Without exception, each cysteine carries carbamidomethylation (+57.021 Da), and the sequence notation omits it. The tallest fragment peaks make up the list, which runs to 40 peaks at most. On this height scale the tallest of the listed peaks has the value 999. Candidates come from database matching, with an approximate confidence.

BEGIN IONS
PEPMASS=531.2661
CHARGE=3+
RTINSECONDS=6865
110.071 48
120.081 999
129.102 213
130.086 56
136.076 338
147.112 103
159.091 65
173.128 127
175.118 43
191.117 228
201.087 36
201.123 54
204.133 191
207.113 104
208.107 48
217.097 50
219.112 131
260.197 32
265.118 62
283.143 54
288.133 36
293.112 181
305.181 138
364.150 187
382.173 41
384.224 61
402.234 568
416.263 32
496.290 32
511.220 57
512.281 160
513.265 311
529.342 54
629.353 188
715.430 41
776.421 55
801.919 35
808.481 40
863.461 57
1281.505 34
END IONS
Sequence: AFYEAFSFVQPTGK
Chance of being right: 99%
Modified residues: none
Chemical formula: C77H106N16O21
Precursor error: +2.9 ppm
Bonds covered: 10 of 13
Organism: Mytilus edulis
Precursor neutral mass: 1590.776 Da
Stretches of unproven order: A1-F2, A5-F6, V9-Q10
Explained peaks: 120.081 [imm F], 129.102 [y1-H2O+], 130.086 [y1-NH3+], 136.076 [imm Y], 147.112 [y1+], 191.117 [a2+], 201.087 [internal EA], 204.133 [y2+], 219.112 [b2+], 265.118 [internal YE-CO], 293.112 [internal YE], 305.181 [y3+], 364.150 [internal YEA], 382.173 [b3+], 384.224 [y4-H2O+], 402.234 [y4+], 511.220 [b4+], 512.281 [y5-H2O+], 513.265 [y5-NH3+], 629.353 [y6+], 776.421 [y7+], 863.461 [y8+]

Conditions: The sample analysed here came from Mytilus edulis. The sample: material: digestive gland mitochondria; extract: phosphoprotein enrichment; treatment: hypoxia-reoxygenation (10 min anoxia, 15 min reoxygenation). Enzymatic digestion was performed using trypsin. The instrument used was Q Exactive.